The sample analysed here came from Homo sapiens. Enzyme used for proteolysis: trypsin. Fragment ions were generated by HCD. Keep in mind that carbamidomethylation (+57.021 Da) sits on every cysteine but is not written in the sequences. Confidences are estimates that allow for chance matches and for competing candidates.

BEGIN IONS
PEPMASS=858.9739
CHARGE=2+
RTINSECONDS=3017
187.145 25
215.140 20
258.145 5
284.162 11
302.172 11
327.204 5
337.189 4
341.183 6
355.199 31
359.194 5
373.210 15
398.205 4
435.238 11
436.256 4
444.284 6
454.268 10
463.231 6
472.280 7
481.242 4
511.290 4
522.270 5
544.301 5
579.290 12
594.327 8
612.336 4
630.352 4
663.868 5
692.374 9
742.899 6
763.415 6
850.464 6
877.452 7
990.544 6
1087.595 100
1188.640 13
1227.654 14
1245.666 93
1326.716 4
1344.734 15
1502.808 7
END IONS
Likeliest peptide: TLSAVGTPLNALGSPYR
Chance of being right: 99%
Next best: -
Formula: C76H125N21O24
Calculated mass: 1715.9206 Da
Bond coverage: 13 of 16
Source protein: Retinoic acid receptor RXR-gamma (RXRG, P48443)
Location: 55-71
Precursor neutral mass: 1715.933 Da
Order not fixed by the main ion series: T1-L2, P15-R17
Labelled peaks: 435.24 = y3 | 522.27 = y4 | 579.29 = y5 | 692.37 = y6 | 763.42 = y7 | 877.45 = y8 | 990.54 = y9 | 1087.60 = y10 | 544.30 = y10²⁺ | 1188.64 = y11 | 1245.67 = y12 | 1344.73 = y13 | 1502.81 = y15 | 215.14 = b2 | 302.17 = b3 | 373.21 = b4 | 472.28 = b5 | 630.35 = b7 | 1227.65 = y12-H2O | 1326.72 = y13-H2O | 663.87 = y13-H2O²⁺ | 742.90 = y15-H2O²⁺ | 284.16 = b3-H2O | 355.20 = b4-H2O | 454.27 = b5-H2O | 511.29 = b6-H2O | 612.34 = b7-H2O | 187.15 = a2 | 444.28 = a5 | 850.46 = precursor-NH3²⁺ | 258.15 = SAV internal